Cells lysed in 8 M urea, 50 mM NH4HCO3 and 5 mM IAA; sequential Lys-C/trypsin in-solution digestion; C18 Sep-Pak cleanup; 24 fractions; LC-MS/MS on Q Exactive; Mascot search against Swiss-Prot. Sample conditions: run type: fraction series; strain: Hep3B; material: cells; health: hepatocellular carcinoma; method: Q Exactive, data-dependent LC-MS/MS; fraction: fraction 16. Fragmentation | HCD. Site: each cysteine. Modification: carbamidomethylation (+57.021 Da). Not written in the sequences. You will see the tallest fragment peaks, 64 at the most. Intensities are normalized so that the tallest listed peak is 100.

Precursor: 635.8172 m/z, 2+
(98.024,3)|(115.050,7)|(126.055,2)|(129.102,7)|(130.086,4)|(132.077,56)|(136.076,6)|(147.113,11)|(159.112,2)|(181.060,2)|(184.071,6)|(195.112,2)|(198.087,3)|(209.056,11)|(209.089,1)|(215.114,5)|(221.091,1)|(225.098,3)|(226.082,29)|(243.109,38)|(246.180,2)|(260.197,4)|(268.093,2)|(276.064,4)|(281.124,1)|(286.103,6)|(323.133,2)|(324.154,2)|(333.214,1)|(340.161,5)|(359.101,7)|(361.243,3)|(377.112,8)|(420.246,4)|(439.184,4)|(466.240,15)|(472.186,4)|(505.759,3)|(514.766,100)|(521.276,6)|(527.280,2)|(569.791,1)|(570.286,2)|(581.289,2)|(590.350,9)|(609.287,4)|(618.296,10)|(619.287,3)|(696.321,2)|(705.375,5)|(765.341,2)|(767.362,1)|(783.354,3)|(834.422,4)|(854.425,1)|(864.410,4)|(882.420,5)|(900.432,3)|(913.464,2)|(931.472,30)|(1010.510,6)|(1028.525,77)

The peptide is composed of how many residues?
Residues: 12.

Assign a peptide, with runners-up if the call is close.
- NQPPEDGISSVK (confident)

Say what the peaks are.
147.113 y1, 246.180 y2, 333.214 y3, 420.246 y4, 590.350 y6, 705.375 y7, 834.422 y8, 931.472 y9, 466.240 y9++, 1028.525 y10, 514.766 y10++, 243.109 b2, 340.161 b3, 129.102 y1-H2O, 130.086 y1-NH3, 913.464 y9-H2O, 1010.510 y10-H2O, 505.759 y10-H2O++, 569.791 y11-H2O++, 570.286 y11-NH3++, 225.098 b2-H2O, 226.082 b2-NH3, 323.133 b3-NH3, 215.114 a2, 195.112 int PP, 324.154 int PPE, 439.184 int PPED, 609.287 int PPEDGI